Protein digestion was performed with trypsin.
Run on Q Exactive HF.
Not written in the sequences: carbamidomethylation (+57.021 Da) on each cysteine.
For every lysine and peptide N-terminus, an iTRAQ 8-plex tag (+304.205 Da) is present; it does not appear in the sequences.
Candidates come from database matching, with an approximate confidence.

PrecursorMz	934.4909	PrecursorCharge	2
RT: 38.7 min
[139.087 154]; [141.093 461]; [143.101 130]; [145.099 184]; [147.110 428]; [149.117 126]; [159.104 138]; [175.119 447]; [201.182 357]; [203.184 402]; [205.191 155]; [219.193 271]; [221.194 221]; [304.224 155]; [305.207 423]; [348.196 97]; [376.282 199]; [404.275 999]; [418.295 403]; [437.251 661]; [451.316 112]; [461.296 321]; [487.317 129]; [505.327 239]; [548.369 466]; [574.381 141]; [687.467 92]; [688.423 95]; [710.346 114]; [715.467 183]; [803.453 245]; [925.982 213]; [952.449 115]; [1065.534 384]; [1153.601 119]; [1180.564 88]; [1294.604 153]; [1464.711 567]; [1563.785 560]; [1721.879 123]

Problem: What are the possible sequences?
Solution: VGLNDLNQGTDYVR (very high, 99%)

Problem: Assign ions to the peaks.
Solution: [(175.119, "y1"), (376.282, "a1"), (437.251, "y3"), (574.381, "b3"), (688.423, "b4"), (710.346, "y6"), (803.453, "b5"), (925.982, "precursor-NH3++"), (952.449, "y8"), (1065.534, "y9"), (1180.564, "y10"), (1294.604, "y11"), (1464.711, "y13")]

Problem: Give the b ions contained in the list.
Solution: b3, b4 and b5.